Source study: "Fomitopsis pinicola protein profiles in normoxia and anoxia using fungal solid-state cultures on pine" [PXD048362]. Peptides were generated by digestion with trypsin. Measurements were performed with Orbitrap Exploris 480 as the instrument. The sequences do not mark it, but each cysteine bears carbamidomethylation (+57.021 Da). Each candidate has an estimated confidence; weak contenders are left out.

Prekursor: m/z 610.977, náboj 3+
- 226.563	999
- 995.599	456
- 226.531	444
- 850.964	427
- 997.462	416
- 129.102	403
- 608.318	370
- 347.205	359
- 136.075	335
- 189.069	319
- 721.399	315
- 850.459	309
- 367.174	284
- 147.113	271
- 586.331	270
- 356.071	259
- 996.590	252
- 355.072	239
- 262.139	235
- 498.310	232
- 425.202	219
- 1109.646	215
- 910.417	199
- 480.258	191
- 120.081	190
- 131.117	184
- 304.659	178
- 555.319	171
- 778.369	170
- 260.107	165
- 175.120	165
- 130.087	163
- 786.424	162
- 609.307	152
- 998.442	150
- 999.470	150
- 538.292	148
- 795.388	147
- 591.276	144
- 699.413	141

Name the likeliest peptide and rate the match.
LQTHQILSDQELYDK
Match confidence: 0.99

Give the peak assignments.
129.102 → y1-H2O
130.087 → y1-NH3
136.075 → immonium Y
147.113 → y1
262.139 → y2
304.659 → b5²⁺
367.174 → QTH internal
425.202 → y3
480.258 → b4
538.292 → y4
608.318 → b5
721.399 → b6
778.369 → y6-NH3
795.388 → y6
910.417 → y7
997.462 → y8

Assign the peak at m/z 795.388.
mz=795.388; ion=y6; description=the last 6 residues (QELYDK), charge 1+